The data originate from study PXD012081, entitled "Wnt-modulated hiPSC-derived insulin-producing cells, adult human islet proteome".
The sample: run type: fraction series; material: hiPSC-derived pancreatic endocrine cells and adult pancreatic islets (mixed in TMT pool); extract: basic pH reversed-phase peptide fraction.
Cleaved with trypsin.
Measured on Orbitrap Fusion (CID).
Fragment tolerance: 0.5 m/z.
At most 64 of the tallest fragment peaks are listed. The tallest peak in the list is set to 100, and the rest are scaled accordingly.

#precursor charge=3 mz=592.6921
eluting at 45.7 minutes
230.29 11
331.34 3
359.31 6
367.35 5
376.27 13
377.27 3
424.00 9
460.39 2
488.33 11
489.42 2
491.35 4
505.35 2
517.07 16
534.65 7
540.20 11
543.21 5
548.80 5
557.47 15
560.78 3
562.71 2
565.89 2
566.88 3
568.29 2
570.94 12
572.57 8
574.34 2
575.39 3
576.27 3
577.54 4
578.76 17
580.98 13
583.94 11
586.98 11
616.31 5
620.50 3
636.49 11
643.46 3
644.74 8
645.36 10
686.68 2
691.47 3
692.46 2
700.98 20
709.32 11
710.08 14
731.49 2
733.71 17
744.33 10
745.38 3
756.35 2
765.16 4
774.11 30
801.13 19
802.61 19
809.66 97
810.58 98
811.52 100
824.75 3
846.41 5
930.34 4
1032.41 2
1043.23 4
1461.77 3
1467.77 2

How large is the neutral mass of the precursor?
1775.054 Da; that is (m/z − 1.00728) times 3.

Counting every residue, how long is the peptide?
Length: 8 residues.

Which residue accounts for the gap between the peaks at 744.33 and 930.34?
It works out to 186.01, which fits tryptophan (W) (residue mass 186.08).

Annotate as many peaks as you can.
{"376.27": "y1+", "733.71": "y2+", "367.35": "y2++", "424.00": "y3++", "517.07": "y4++", "580.98": "y5++", "645.36": "y6++", "709.32": "y7++", "488.33": "b2+", "616.31": "b3+", "744.33": "b4+", "930.34": "b5+", "331.34": "a1+", "460.39": "a2+", "586.98": "parent-H2O+++", "377.27": "y1+ isotope", "489.42": "b2+ isotope", "745.38": "b4+ isotope"}

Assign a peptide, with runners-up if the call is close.
[TMT6plex]-EEQQWIK[TMT6plex]K[TMT6plex], 99%

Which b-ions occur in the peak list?
b2, b3, b4 and b5.

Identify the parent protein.
Collectin-12 (COLEC12, Q5KU26), residues 649 to 656.